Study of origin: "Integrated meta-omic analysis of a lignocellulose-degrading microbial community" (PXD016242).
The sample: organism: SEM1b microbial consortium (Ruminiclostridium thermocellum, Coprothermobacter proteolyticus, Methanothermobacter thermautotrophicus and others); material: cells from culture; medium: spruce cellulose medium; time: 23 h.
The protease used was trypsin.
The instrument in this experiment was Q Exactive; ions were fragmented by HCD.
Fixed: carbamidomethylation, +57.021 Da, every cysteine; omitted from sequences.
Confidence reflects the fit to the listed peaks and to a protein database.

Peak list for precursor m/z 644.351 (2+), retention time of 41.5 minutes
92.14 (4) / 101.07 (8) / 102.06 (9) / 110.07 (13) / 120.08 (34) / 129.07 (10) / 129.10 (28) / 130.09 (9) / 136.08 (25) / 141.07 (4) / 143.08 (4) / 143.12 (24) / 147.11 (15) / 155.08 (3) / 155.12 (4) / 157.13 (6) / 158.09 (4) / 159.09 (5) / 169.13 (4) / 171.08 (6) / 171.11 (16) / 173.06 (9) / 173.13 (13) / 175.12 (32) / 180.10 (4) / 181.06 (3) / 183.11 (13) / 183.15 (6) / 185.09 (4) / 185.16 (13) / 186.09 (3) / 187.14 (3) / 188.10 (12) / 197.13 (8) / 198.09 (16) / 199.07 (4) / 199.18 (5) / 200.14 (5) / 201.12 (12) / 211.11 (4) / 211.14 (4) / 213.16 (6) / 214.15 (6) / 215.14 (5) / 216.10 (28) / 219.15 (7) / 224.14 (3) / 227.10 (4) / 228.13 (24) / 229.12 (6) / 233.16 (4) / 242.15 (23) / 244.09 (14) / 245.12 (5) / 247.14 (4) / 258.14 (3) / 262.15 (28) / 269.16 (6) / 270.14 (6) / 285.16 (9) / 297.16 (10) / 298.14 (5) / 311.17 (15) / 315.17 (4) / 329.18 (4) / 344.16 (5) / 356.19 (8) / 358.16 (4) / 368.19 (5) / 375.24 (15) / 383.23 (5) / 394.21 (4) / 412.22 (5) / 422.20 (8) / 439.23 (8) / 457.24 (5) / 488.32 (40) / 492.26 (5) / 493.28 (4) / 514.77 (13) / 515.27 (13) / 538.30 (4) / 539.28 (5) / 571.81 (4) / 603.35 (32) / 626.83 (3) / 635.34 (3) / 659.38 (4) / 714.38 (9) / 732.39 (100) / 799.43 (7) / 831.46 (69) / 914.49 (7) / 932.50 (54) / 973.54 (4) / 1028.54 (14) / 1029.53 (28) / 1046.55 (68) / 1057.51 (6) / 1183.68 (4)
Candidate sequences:
- AGINTVEDLISR (0.99)
Mods: none | Formula: C54H94N16O20 | Monoisotopic mass: 1286.6830 Da | Explained intensity: 70% | Cleavages seen: 10 of 11 | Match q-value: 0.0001 | Observed mass: 1286.687 Da | Stretches of unproven order: A1-G2
Assigned peaks: a2 (101.07), immonium E (102.06), b2 (129.07), internal GI-28 (143.12), y1-17 (158.09), internal GI (171.11), internal TV-28 (173.13), y1 (175.12), internal TV-18 (183.11), internal NT-28 (188.10), internal NT-18 (198.09), internal IN-28 (200.14), internal TV (201.12), internal VE-18 (211.11), a3 (214.15), internal NT (216.10), b3-18 (224.14), internal IN (228.13), internal VE (229.12), b3 (242.15), y2-17 (245.12), y2 (262.15), internal GIN (285.16), internal NTV-18 (297.16), internal INT-18 (311.17), internal NTV (315.17), internal INT (329.18), b4 (356.19), internal EDL (358.16), y3 (375.24), b5-18 (439.23), b5 (457.24), y4 (488.32), y9-18^2 (514.77), y9-18^2 M+1 (515.27), b6-18 (538.30), b6-17 (539.28), y5 (603.35), prec-18^2 (635.34), y6-18 (714.38), y6 (732.39), y7 (831.46), y8-18 (914.49), y8 (932.50), y9-18 (1028.54), y9-17 (1029.53), y9 (1046.55)